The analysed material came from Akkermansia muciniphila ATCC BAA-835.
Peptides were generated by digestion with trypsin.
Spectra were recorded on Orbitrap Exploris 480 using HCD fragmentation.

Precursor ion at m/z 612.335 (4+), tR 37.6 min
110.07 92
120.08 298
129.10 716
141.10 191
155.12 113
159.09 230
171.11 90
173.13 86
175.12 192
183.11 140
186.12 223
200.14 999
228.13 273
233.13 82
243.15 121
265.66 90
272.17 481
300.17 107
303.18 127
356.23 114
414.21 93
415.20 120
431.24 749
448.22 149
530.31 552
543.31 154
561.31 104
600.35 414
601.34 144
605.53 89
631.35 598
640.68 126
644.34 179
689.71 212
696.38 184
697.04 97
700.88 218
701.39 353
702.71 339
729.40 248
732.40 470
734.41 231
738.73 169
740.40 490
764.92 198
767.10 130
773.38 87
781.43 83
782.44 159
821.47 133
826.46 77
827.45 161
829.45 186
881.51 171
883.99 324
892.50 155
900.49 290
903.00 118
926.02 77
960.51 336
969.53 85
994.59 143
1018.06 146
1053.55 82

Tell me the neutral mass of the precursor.
It is 2445.311 Da, since (m/z − 1.00728) × 4 gives that value.

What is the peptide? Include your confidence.
NILWDYLKLSDGKAQTPQSIR [very high]

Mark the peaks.
159.09 -> immonium W | 175.12 -> y1 | 200.14 -> a2 | 228.13 -> b2 | 243.15 -> y4-H2O^2 | 415.20 -> internal LWD | 543.31 -> y10^2 | 600.35 -> y5 | 640.68 -> y17^3 | 644.34 -> y12^2 | 700.88 -> y13^2 | 701.39 -> y6 | 702.71 -> y18^3 | 740.40 -> y19^3 | 764.92 -> y14^2 | 821.47 -> y15^2 | 829.45 -> y7 | 900.49 -> y8 | 903.00 -> y16^2 | 960.51 -> y17^2 | 1053.55 -> y18^2

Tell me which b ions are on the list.
b2.

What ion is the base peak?
The peak at m/z 200.14 comes from a2, that is, the first 2 residues (NI), charge 1+, minus CO.

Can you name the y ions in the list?
y1, y5, y6, y7, y8, y10, y12, y13, y14, y15, y16, y17, y18 and y19.

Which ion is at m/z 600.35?
At m/z 600.35: y5, corresponding to the last 5 residues (PQSIR), charge 1+.